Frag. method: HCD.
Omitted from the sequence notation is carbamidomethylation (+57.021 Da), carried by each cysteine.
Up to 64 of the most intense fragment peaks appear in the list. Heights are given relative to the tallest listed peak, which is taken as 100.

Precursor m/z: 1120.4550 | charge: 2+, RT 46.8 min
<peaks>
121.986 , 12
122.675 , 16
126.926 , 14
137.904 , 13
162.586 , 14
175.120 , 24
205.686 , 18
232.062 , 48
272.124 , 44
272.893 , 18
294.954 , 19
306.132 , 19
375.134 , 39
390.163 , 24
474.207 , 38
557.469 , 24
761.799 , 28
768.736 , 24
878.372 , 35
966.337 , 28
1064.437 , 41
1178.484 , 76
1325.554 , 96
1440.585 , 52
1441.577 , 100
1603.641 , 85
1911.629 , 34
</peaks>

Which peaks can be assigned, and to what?
175.120  y1
878.372  y7
1064.437  y9
1178.484  y10
1325.554  y11
1440.585  y12
1603.641  y13
272.124  b3
474.207  b5
375.134  int(GDMA)

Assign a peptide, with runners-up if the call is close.
VGDMAYYDFNGEMEQEADR (secure, 99%)